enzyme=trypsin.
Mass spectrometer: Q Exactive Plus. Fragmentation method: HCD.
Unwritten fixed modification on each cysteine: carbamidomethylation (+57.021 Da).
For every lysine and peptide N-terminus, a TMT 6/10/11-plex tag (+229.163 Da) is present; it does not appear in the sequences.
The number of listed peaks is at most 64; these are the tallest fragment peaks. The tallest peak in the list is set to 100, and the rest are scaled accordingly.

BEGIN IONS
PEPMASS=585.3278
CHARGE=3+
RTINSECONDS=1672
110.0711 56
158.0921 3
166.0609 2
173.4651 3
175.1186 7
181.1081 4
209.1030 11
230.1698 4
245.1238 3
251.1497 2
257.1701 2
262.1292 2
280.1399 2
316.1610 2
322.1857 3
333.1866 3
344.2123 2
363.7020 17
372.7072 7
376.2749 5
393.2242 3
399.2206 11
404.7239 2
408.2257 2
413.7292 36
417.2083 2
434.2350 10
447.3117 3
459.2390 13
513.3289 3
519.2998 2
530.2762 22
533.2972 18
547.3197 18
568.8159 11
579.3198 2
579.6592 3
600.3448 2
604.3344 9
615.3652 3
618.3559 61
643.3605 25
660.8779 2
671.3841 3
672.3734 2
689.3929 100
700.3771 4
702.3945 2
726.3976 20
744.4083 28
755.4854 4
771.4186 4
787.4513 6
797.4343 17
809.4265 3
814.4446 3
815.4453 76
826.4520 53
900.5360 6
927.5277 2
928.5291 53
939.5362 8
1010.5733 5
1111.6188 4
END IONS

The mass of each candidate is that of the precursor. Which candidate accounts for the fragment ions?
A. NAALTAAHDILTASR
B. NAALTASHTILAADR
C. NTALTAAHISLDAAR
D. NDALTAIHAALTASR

Chosen: D (NDALTAIHAALTASR). Ion types: b and y; matched: 7 for A, 2 for B, 2 for C and 22 for D.

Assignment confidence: almost certain, 99%
Fragment matches: 175.12 [y1], 333.19 [y3], 434.24 [y4], 547.32 [y5], 618.36 [y6], 689.39 [y7], 826.45 [y8], 413.73 [y8²⁺], 939.54 [y9], 1010.57 [y10], 1111.62 [y11], 344.21 [b1], 459.24 [b2], 530.28 [b3], 643.36 [b4], 744.41 [b5], 815.45 [b6], 928.53 [b7], 533.30 [b8²⁺], 568.82 [b9²⁺], 604.33 [b10²⁺], 660.88 [b11²⁺], 158.09 [y1-NH3], 245.12 [y2-NH3], 316.16 [y3-NH3], 417.21 [y4-NH3], 600.34 [y6-H2O], 671.38 [y7-H2O], 809.43 [y8-NH3], 404.72 [y8-H2O²⁺], 726.40 [b5-H2O], 797.43 [b6-H2O], 702.39 [b12-H2O²⁺], 615.37 [a4], 787.45 [a6], 900.54 [a7], 579.32 [p-H2O³⁺], 579.66 [p-NH3³⁺], 181.11 [int. HA-CO], 209.10 [int. HA], 251.15 [int. IH], 280.14 [int. HAA], 322.19 [int. AIH], 393.22 [int. AIHA], 110.07 [imm(H)], 230.17 [tag ion]